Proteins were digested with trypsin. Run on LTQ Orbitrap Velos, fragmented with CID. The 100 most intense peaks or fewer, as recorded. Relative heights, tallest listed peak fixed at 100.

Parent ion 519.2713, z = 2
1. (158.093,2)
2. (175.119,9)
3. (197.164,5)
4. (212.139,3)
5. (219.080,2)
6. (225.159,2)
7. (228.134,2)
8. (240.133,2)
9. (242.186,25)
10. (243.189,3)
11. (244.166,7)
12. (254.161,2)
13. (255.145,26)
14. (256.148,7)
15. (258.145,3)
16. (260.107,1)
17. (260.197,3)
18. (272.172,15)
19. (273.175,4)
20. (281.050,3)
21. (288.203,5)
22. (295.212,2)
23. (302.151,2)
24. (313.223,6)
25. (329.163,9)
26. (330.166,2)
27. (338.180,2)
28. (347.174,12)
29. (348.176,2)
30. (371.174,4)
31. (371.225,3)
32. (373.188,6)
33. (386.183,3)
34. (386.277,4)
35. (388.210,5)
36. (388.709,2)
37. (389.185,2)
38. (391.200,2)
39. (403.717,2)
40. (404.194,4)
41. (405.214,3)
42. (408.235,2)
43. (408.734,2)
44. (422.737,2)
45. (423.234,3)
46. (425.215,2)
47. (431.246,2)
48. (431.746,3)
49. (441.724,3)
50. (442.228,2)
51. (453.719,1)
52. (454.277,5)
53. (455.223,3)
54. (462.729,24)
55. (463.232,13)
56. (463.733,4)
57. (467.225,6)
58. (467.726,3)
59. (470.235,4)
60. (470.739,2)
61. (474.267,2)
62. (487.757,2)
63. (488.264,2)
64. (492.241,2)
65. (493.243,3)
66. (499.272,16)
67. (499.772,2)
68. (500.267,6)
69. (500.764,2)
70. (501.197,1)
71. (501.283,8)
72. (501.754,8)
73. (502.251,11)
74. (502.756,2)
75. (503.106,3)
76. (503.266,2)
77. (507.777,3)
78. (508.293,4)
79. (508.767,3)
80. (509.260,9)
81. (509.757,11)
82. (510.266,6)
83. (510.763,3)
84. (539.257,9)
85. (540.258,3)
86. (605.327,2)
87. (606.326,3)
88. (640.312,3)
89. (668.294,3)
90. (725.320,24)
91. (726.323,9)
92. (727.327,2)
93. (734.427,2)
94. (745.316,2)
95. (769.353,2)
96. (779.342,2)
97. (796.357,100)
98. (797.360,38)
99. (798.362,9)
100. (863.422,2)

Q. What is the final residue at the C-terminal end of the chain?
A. Arginine, i.e. R.

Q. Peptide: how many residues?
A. Number of residues: 9.

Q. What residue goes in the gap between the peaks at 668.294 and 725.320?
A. It works out to 57.026, which fits glycine (G) (residue mass 57.021).

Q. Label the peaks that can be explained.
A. 175.119: y1, 338.180: y2, 425.215: y3, 539.257: y4, 668.294: y5, 725.320: y6, 796.357: y7, 462.729: y8²⁺, 242.186: b2, 313.223: b3, 863.422: b8, 158.093: y1-NH3, 453.719: y8-H2O²⁺, 225.159: b2-NH3, 295.212: b3-H2O, 243.189: b2 13C, 463.232: y8²⁺ 13C, 463.733: y8²⁺ 13C2, 540.258: y4 13C, 726.323: y6 13C, 727.327: y6 13C2, 797.360: y7 13C, 798.362: y7 13C2

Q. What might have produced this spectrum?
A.
  LKAGENSYR, probability 99%

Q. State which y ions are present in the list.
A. y1, y2, y3, y4, y5, y6, y7 and y8.

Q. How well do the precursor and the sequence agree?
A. By calculation the m/z is 519.2724, which means an error of -2.0 ppm.